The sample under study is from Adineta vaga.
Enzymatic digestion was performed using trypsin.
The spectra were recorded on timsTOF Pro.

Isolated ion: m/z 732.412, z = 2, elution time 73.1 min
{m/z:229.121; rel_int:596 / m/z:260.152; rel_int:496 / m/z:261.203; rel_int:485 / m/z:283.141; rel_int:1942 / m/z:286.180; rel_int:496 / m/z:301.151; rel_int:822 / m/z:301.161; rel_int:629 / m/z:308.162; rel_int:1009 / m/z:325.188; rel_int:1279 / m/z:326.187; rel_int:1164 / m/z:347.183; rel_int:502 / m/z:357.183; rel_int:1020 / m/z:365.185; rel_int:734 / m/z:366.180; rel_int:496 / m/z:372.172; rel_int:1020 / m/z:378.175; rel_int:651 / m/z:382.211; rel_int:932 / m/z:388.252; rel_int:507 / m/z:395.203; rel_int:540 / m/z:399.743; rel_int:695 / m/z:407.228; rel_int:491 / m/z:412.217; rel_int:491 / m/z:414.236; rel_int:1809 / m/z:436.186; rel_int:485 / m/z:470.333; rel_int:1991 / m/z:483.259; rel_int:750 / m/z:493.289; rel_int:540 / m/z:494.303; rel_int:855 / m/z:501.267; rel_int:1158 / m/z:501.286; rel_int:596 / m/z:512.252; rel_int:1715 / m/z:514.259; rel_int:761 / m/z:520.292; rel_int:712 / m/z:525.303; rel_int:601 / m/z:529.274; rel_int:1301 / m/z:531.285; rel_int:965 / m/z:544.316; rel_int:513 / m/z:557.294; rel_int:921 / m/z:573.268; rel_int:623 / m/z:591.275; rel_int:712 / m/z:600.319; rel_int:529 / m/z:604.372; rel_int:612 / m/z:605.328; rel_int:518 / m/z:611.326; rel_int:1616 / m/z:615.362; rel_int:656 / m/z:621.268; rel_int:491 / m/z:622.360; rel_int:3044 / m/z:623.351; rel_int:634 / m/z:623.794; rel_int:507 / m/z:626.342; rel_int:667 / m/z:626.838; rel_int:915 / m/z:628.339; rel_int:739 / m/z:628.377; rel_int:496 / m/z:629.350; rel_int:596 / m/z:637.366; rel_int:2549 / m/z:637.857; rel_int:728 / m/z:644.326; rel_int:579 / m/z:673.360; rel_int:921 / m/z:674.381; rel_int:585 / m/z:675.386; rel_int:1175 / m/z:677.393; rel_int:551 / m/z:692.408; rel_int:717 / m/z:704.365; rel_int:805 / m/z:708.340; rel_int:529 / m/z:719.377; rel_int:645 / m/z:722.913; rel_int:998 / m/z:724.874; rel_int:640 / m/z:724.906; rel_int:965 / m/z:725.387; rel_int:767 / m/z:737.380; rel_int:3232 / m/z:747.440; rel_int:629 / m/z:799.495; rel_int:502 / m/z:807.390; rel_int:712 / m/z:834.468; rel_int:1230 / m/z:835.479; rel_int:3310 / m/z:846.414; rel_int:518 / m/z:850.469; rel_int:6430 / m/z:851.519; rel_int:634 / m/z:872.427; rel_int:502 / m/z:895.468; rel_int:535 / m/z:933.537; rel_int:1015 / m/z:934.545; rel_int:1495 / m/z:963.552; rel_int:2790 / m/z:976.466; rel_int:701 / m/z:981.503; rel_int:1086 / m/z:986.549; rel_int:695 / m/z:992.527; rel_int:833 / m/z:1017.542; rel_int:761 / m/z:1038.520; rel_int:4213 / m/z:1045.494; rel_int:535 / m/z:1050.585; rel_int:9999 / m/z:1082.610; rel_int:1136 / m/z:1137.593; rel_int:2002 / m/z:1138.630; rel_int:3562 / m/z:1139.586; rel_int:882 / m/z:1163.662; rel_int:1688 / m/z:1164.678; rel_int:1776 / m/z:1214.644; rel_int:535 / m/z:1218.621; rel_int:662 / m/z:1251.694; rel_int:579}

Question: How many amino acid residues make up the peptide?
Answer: The peptide has 13 residues.

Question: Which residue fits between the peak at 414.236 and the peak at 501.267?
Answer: The gap amounts to 87.031; the matching residue is serine (S) at residue mass 87.032.

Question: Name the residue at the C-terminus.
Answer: The residue is lysine (K).

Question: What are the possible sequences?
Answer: ATQISLLDQSFLK
Confidence: secure, 99%
Alternative assignments: none in contention

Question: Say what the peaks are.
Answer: 283.141 = b3-H2O, 301.151 = b3, 414.236 = b4, 483.259 = b5-H2O, 494.303 = y4, 501.267 = b5, 605.328 = y5-NH3, 622.360 = y5, 637.366 = y11-H2O(2+), 637.857 = y11-NH3(2+), 719.377 = y6-H2O, 737.380 = y6, 850.469 = y7, 963.552 = y8, 1050.585 = y9, 1163.662 = y10
Apparently also in the isolation window: NPIGFVSYNPLLK (2+, m/z 731.41): 325.188 = b3, 382.211 = b4, 470.333 = y4, 529.274 = b5, 747.440 = y6, 834.468 = y7, 933.537 = y8